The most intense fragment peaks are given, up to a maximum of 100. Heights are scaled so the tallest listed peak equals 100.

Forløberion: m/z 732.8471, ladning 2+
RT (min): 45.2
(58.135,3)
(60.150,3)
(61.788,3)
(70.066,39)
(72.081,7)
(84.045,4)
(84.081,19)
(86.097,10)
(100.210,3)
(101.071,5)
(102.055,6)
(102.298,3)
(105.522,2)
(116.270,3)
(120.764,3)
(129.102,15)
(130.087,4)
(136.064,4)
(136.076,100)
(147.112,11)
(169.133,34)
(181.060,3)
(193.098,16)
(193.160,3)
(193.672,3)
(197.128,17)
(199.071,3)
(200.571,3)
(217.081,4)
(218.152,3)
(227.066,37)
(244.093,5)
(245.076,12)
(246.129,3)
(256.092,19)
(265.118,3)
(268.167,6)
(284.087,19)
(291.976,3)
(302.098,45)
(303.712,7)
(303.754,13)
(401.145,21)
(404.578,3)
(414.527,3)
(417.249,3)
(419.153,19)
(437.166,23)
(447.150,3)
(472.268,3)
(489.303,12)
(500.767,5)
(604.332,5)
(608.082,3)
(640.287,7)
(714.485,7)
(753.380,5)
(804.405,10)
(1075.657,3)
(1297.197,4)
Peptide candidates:
1. EDGYPVAEDQLTK [0.99]
Modified residues: none | Elemental formula: C63H97N15O25 | Calculated monoisotopic mass: 1463.6780 Da | Precursor error: +1.1 ppm | Matched intensity: 67%
Fragment assignments:
| m/z | ion |
|---|---|
| 147.112 | y1 |
| 489.303 | y4 |
| 604.332 | y5 |
| 804.405 | y7 |
| 500.767 | y9 2+ |
| 245.076 | b2 |
| 302.098 | b3 |
| 129.102 | y1-H2O |
| 130.087 | y1-NH3 |
| 227.066 | b2-H2O |
| 284.087 | b3-H2O |
| 447.150 | b4-H2O |
| 102.055 | a1 |
| 217.081 | a2 |
| 169.133 | internal PV-CO |
| 197.128 | internal PV |
| 244.093 | internal DQ |
| 268.167 | internal PVA |
| 70.066 | immonium P |
| 72.081 | immonium V |
| 84.045 | immonium E-H2O |
| 84.081 | immonium K-NH3 |
| 86.097 | immonium L/I |
| 101.071 | immonium Q |
| 136.076 | immonium Y |

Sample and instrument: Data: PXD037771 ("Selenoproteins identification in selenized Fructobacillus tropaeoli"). Sampled organism(s): Fructobacillus tropaeoli. Experimental condition: strain: CRL 2034; material: cell-free extract; medium: MRSf; time: 24 h growth; extract: size-exclusion chromatography selenium peak fraction, trypsin digest. Proteolysis was carried out with trypsin. Instrument used: Q Exactive HF. Fragmentation used: HCD.